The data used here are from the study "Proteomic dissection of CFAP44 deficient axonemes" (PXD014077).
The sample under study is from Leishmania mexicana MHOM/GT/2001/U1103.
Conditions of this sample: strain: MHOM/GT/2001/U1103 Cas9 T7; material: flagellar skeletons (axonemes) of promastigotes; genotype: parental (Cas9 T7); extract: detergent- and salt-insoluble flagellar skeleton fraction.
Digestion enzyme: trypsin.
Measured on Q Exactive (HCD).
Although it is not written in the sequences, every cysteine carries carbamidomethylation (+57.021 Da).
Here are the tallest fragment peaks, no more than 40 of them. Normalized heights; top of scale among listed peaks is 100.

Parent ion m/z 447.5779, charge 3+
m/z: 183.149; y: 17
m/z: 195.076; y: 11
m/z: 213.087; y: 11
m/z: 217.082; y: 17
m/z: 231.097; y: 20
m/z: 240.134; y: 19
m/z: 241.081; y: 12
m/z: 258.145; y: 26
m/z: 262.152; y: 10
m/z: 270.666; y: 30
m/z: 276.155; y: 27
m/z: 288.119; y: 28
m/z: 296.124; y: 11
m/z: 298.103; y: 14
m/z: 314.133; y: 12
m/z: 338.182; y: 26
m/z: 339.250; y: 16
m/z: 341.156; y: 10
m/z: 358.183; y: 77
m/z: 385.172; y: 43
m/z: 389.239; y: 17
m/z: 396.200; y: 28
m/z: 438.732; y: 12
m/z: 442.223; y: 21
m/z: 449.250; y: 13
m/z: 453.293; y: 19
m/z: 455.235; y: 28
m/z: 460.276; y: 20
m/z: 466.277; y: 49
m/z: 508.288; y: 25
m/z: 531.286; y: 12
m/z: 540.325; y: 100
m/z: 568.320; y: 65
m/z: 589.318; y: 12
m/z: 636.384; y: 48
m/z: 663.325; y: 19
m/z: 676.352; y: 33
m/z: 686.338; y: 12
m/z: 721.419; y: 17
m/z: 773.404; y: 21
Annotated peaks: y2 +EK = 276.155 | y3 +I = 389.239 | y4 +A = 460.276 | y5 +E = 589.318 | y6 +S = 676.352 | y7 +P = 773.404 | b3 +SNR = 358.183 | b4 +P = 455.235 | b5 +I = 568.320 | y2-H2O = 258.145 | b3-NH3 = 341.156 | a5 = 540.325 | internal SEA = 288.119 | internal PSE-H2O = 296.124 | internal PSE = 314.133 | internal PSEA = 385.172
Peptide matches:
1. SNRPIPSEAIEK | 99%
Modifications: none | Elemental formula: C57H97N17O20 | Precursor error: +1.7 ppm | Backbone bonds with an ion: 8 of 11 | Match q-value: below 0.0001 | Protein: CCDC113/CCDC96 coiled-coil domain-containing protein (LMXM_14_0210, E9APL4) | Location: 212-223 | Neutral mass: 1339.712 Da | Residues the ladder does not order: S1-R3, E11-K12